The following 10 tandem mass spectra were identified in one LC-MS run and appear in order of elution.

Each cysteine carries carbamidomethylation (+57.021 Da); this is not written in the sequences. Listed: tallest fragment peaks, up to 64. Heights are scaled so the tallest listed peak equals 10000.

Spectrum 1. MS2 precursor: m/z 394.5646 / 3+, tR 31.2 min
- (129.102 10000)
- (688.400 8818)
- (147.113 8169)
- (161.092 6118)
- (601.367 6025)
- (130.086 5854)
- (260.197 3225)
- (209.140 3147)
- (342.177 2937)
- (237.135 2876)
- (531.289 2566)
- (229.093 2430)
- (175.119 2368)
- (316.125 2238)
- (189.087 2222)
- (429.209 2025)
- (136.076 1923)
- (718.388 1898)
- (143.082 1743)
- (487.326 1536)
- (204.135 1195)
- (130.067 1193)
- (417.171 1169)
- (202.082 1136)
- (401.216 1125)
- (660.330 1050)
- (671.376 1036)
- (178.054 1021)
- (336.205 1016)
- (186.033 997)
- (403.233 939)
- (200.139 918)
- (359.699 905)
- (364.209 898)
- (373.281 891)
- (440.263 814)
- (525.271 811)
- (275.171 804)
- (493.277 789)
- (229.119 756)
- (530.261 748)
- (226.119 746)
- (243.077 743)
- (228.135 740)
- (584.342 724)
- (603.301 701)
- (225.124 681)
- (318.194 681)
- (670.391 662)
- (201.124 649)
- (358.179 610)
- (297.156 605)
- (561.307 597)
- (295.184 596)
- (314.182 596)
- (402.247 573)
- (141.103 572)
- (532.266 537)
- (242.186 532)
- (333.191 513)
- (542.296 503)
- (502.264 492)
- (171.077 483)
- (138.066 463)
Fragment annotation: 147.113 y1 +K | 204.135 y2 +G | 275.171 y3 +A | 493.277 y5 +AF | 718.388 y7 +PQ | 359.699 y7^2+ | 237.135 b2 +HV | 336.205 b3 +V | 129.102 y1-18 | 130.086 y1-17 | 318.194 b3-18 | 209.140 a2 | 297.156 int. PQA
Proposed peptide: HVVKPQAFAGK (secure, 99%)
Share of listed intensity explained: 34%; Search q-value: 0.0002
Likely interfering peptide: TSNNIIK (2+), giving 189.087 b2 | 260.197 y2 | 373.281 y3 | 417.171 b4 | 487.326 y4 | 530.261 b5 | 601.367 y5 | 688.400 y6

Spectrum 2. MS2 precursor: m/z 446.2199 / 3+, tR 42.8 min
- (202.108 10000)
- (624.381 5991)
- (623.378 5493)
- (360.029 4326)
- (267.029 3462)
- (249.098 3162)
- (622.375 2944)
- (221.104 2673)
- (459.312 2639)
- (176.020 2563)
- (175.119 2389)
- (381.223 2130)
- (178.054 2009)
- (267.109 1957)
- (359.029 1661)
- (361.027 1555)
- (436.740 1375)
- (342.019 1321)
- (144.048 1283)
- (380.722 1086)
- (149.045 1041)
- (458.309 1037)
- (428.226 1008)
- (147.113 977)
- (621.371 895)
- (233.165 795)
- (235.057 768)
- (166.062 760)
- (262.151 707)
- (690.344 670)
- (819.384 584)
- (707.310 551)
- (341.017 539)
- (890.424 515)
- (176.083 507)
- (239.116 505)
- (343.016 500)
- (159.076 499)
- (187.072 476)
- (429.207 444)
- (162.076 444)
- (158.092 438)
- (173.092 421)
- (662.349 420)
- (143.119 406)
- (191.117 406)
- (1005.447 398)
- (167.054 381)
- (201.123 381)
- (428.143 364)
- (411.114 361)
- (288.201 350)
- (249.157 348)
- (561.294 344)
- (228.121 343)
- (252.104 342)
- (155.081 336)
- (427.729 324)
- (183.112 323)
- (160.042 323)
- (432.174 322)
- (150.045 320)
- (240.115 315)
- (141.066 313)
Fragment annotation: 175.119 y1 +R | 561.294 y4 +EEK | 690.344 y5 +E | 819.384 y6 +E | 890.424 y7 +A | 1005.447 y8 +D | 158.092 y1-17 | 233.165 a2
Proposed peptide: LFADAEEEEKR (probable, 90%)
Share of listed intensity explained: 7%; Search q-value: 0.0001

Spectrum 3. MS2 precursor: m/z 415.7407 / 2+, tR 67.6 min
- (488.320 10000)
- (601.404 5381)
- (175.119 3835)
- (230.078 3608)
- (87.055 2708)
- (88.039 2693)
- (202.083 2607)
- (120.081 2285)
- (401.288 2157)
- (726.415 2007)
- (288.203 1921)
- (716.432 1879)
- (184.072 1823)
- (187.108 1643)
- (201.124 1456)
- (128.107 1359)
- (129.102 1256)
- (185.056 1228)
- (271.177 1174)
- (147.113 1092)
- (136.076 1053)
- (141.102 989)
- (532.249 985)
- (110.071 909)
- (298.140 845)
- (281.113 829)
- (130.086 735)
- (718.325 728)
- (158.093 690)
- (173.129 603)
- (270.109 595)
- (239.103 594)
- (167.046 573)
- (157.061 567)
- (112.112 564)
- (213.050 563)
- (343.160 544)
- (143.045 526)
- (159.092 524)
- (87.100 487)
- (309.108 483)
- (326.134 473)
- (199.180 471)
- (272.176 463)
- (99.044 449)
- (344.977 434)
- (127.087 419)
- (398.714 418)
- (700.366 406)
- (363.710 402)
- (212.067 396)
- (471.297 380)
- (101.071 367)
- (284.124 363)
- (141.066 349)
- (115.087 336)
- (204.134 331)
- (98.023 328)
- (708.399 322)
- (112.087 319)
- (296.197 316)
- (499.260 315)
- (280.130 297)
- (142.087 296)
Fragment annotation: 175.119 y1 +R | 288.203 y2 +L | 401.288 y3 +L | 488.320 y4 +S | 601.404 y5 +L | 716.432 y6 +D | 230.078 b2 +ND | 343.160 b3 +L | 158.093 y1-17 | 271.177 y2-17 | 471.297 y4-17 | 212.067 b2-18 | 213.050 b2-17 | 326.134 b3-17 | 87.055 a1 | 202.083 a2 | 173.129 int. LS-28 | 201.124 int. LS | 88.039 imm D | 112.087 imm R-17
Proposed peptide: NDLSLLR (secure, 98%)
Share of listed intensity explained: 58%; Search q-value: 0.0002

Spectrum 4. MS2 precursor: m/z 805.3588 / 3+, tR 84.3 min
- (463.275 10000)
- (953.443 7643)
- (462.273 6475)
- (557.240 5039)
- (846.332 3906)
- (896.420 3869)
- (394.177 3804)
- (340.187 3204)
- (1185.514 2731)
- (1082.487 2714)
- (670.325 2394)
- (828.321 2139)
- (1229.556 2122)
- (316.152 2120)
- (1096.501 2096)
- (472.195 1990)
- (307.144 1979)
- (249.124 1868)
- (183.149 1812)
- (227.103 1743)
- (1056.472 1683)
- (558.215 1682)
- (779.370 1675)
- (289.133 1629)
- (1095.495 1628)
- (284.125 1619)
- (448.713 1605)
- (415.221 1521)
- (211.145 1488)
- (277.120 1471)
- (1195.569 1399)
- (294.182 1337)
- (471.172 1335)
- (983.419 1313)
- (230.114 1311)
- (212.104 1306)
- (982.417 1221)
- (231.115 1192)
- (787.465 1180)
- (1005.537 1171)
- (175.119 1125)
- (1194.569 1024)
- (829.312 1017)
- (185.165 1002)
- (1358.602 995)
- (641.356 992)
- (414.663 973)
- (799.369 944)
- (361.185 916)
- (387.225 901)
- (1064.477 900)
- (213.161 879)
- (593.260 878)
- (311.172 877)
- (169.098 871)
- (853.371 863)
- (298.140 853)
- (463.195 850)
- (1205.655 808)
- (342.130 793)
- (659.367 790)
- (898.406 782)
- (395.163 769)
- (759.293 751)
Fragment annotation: 307.144 y2 +CK | 394.177 y3 +S | 557.240 y4 +Y | 670.325 y5 +I | 799.369 y6 +E | 896.420 y7 +P | 448.713 y7^2+ | 953.443 y8 +G | 1082.487 y9 +E | 1229.556 y10 +F | 1358.602 y11 +E | 289.133 b2 +CK | 759.293 b6 | 846.332 b7 +S | 472.195 b8^2+ +P | 1056.472 b9 +L | 1185.514 b10 +E | 593.260 b10^2+ | 1064.477 y9-18 | 828.321 b7-18 | 829.312 b7-17 | 414.663 b7-18^2+ | 463.195 b8-18^2+ | 183.149 int. PL-28 | 211.145 int. PL | 227.103 int. PE | 249.124 int. EF-28 | 277.120 int. EF | 284.125 int. EGP | 340.187 int. PLE | 342.130 int. PDE | 471.172 int. PDEE
Proposed peptide: CKPDEESPLEFEGPEIYSCK (secure, 99%)
Share of listed intensity explained: 57%; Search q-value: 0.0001; Protein's organism: Bombyx mori
Likely interfering peptide: VTDVVLETEFDGER (2+), giving 175.119 y1 | 316.152 b3 | 361.185 y3 | 415.221 b4 | 853.371 y7 | 982.417 y8 | 1095.495 y9 | 1194.569 y10

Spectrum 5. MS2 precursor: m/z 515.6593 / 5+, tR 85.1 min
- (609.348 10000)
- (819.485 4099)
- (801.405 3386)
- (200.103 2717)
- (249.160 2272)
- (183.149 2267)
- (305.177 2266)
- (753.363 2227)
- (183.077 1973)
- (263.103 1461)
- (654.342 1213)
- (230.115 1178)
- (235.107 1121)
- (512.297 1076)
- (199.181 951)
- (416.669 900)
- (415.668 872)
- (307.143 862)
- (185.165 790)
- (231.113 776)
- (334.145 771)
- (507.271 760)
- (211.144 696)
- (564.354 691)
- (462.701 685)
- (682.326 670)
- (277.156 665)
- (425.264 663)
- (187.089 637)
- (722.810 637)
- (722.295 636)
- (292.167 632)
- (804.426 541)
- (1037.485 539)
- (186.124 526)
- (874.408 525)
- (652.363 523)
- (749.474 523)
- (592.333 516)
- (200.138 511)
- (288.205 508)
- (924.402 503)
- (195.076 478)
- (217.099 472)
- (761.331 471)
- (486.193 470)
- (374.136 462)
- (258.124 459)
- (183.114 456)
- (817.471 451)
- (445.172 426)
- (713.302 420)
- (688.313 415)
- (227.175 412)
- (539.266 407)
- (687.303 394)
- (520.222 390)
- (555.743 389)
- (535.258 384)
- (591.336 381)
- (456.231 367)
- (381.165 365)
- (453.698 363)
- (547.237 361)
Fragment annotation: 288.205 y2 +LR | 425.264 y3 +H | 512.297 y4 +S | 609.348 y5 +P | 305.177 y5^2+ | 819.485 y7 +PI | 200.103 b2 +AQ | 591.336 y5-18 | 183.077 b2-17 | 445.172 b4-17 | 520.222 int. FDAW
Proposed peptide: AQFDAWYAQHDHTAIPIPSHLR (probable, 90%)
Share of listed intensity explained: 38%; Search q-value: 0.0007

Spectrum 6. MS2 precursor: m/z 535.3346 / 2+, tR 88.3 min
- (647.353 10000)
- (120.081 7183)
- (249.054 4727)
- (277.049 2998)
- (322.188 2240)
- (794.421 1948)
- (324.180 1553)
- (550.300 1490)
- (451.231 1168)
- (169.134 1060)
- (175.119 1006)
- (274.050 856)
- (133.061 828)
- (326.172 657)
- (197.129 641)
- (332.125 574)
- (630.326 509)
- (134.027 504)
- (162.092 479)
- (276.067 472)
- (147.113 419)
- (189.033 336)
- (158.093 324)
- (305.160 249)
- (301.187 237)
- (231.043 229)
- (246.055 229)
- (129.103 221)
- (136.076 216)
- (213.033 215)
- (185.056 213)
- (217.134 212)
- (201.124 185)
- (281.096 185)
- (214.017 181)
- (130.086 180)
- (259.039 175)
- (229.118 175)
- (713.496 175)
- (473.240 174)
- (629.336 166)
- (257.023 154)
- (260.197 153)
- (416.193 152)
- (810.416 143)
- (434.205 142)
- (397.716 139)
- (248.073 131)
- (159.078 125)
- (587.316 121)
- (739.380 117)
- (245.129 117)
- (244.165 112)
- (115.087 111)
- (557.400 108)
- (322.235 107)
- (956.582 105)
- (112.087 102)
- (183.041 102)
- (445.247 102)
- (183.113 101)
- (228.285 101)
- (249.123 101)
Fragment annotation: 147.113 y1 +K | 260.197 y2 +L | 557.400 y5 +ALI | 713.496 y7 +GV | 956.582 y9 +DQ | 229.118 b2 +LD | 129.103 y1-18 | 130.086 y1-17 | 201.124 a2
Proposed peptide: LDQGVALILK (probable, 90%)
Share of listed intensity explained: 4%; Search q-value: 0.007; Protein's organism: Bombyx mori
Likely interfering peptide: DCFPVEFR (2+), giving 175.119 y1 | 276.067 b2 | 322.188 y2 | 451.231 y3 | 550.300 y4 | 647.353 y5 | 794.421 y6

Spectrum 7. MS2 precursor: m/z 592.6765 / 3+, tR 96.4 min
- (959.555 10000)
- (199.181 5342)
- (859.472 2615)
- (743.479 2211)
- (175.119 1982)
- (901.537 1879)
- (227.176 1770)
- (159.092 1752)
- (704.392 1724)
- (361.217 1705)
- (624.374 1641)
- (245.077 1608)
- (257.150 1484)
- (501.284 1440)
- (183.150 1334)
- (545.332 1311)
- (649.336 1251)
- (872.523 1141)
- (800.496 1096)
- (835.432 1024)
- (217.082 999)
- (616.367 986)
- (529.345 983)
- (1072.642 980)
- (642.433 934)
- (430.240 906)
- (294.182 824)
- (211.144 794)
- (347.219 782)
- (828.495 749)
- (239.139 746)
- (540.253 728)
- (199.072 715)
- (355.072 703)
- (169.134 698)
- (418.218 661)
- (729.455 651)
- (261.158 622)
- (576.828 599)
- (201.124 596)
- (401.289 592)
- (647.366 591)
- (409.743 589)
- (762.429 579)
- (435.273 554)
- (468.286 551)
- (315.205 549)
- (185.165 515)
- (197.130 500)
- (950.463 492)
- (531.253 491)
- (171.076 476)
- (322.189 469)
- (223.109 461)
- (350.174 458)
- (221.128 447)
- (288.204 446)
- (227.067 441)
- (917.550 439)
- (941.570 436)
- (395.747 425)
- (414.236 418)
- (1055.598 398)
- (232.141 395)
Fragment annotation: 261.158 y2 +NK | 649.336 y6 | 762.429 y7 +L | 859.472 y8 +P | 430.240 y8^2+ | 1055.598 y10 +PV | 576.828 y11^2+ +P | 414.236 b4 | 624.374 b6 +PL | 361.217 b7^2+ +P | 409.743 b8^2+ +P | 917.550 b9 +V
Proposed peptide: GVKEPLPPVPLSGMLNK (secure, 99%)
Share of listed intensity explained: 16%; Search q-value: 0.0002; Protein's organism: Bombyx mori

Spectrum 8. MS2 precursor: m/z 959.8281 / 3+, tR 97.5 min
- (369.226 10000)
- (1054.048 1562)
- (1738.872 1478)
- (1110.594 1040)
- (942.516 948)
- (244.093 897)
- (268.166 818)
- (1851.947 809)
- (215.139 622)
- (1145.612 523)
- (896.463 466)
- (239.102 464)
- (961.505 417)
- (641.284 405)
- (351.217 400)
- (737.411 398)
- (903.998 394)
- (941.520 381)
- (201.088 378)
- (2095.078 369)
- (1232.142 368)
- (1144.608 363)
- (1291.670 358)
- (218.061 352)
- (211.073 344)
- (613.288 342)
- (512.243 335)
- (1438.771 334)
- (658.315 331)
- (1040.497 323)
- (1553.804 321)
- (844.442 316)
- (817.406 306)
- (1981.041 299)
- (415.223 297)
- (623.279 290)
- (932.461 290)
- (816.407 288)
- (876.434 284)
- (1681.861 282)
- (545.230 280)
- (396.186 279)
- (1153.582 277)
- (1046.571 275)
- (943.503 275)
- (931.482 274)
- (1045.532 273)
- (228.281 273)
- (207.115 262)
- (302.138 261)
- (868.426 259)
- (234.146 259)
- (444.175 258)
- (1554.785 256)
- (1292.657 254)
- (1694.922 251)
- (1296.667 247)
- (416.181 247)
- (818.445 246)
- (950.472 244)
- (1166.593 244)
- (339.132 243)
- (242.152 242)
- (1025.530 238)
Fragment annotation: 369.226 y3 +PPR | 737.411 y6 +RPD | 903.998 y16^2+ | 961.505 y17^2+ +D | 1025.530 y18^2+ +Q | 1054.048 y19^2+ +G | 1110.594 y20^2+ +L | 1232.142 y22^2+ +NE | 1296.667 y23^2+ +E | 215.139 b2 +IT | 415.223 b4 +AE | 658.315 b6 +NE | 351.217 y3-18 | 1045.532 y19-17^2+ | 1166.593 y21-17^2+ | 268.166 b3-18 | 512.243 b5-17 | 641.284 b6-17 | 201.088 int. AE | 244.093 int. EN | 302.138 int. TAE | 416.181 int. TAEN | 444.175 int. AENE
Proposed peptide: ITAENELGQDTAIINIEISDRPDPPR (probable, 90%)
Share of listed intensity explained: 58%; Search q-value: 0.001

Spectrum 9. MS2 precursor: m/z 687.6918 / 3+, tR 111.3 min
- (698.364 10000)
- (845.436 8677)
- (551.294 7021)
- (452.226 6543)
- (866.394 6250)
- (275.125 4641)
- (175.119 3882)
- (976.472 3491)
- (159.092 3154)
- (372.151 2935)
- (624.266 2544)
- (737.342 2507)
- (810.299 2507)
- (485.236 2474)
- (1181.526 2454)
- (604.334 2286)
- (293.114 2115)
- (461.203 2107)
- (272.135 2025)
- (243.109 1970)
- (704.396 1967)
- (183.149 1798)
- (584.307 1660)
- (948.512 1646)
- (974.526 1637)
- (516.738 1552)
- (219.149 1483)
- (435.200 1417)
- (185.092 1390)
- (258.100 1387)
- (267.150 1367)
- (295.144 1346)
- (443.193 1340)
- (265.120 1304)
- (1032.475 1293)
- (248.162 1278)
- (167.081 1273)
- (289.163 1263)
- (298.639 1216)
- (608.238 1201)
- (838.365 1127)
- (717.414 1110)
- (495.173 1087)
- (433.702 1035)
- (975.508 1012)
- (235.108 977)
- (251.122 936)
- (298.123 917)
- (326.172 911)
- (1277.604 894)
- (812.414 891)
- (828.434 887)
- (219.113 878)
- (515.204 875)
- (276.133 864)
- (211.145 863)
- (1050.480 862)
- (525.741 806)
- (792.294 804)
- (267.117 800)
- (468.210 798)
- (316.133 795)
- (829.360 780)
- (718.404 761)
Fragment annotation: 248.162 y2 +TK | 604.334 y5 +DQL | 717.414 y6 +I | 974.526 y8 +EQ | 243.109 b2 +NQ | 372.151 b3 +E | 485.236 b4 +I | 584.307 b5 +V | 812.414 b7 +ID | 828.434 y7-17 | 468.210 b4-17
Proposed peptide: NQEIVIDFQEQIDQLTK (probable, 90%)
Share of listed intensity explained: 14%; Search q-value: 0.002; Protein's organism: Bombyx mori
Likely interfering peptide: HHWYLEPSMYESDVMFFVYNR (4+), giving 175.119 y1 | 275.125 b2 | 289.163 y2 | 452.226 y3 | 461.203 b3 | 551.294 y4 | 624.266 b4 | 698.364 y5 | 845.436 y6 | 866.394 b6 | 976.472 y7 | 1050.480 b8 | 1181.526 b9 | 1277.604 y10

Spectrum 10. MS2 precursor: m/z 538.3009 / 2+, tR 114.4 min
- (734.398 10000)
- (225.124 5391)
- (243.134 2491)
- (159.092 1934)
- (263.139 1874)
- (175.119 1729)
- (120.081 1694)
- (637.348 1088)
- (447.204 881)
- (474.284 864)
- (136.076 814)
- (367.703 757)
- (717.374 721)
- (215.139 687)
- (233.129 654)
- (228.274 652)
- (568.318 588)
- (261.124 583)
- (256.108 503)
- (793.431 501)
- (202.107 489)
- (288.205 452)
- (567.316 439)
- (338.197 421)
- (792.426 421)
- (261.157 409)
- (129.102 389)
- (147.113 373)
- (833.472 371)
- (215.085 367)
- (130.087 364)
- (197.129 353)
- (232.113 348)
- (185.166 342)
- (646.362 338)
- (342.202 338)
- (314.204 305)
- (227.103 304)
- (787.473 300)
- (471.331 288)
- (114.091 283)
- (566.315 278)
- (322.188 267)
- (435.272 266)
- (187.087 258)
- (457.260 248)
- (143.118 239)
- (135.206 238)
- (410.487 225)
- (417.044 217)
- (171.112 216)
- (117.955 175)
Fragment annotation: 175.119 y1 +R | 288.205 y2 +L | 474.284 y3 +W | 637.348 y4 +Y | 734.398 y5 +P | 367.703 y5^2+ | 833.472 y6 +V | 243.134 b2 +(+42.01)-SL | 342.202 b3 +V | 457.260 y3-17 | 717.374 y5-17 | 225.124 b2-18 | 215.139 a2 | 314.204 a3 | 197.129 int. VP | 233.129 int. PY-28 | 261.124 int. PY | 447.204 int. PYW | 136.076 imm Y | 159.092 imm W
Proposed peptide: (+42.01)-SLVPYWLR (secure, 99%)
Share of listed intensity explained: 69%; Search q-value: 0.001

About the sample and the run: The sample was taken from Bombyx mori. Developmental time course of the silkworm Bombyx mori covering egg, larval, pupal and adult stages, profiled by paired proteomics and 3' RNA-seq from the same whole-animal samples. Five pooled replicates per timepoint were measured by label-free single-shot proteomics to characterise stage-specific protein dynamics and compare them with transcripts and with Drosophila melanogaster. Conditions of this sample: material: whole animal; time: egg, freshly laid (white); stage: egg. The enzyme used for digestion was trypsin. These are HCD spectra acquired on Orbitrap Exploris 480.